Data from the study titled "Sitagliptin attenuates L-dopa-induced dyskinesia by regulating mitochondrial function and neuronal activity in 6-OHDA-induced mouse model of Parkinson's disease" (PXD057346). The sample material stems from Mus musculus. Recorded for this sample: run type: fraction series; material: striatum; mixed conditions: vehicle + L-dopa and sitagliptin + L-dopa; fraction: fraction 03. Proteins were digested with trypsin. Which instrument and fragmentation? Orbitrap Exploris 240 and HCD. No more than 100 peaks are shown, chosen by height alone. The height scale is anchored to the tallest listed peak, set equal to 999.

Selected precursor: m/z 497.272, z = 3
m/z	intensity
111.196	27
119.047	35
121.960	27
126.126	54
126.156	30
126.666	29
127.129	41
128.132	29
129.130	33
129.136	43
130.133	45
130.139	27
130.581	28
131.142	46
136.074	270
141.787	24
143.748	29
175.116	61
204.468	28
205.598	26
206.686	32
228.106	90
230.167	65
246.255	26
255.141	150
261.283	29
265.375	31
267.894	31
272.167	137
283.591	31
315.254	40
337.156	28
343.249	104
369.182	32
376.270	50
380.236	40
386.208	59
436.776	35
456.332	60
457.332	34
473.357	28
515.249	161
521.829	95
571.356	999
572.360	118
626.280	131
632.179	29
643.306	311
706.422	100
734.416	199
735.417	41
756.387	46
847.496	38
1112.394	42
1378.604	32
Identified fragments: y1 +R (175.116); y2 +P (272.167); y3 +N (386.208); y4 +E (515.249); y5 +Q (643.306); y6 +L (756.387); b1 +[+229.1629]-L (343.249); b2 +L (456.332); b3 +D (571.356); b4 +Y (734.416); b5 +L (847.496); y2-NH3 (255.141); y3-NH3 (369.182); y5-NH3 (626.280); a1 (315.254); a4 (706.422); imm(Y) (136.074); cleaved tag (230.167); tag reporter (126.126); tag reporter (127.129); tag reporter (128.132); tag reporter (129.130); tag reporter (129.136); tag reporter (130.133); tag reporter (130.139); tag reporter (131.142); b2 M+1 (457.332); b3 M+1 (572.360); b4 M+1 (735.417)
Sequence: [+229.1629]-LLDYLQENPR
ID confidence: secure
PTMs: a TMT 6/10/11-plex tag on the N-terminus; Explained intensity: 79%; Cleavages seen: 9 of 9; Protein match: B-cell lymphoma/leukemia 10 (Bcl10, Q9Z0H7); Species: Mus musculus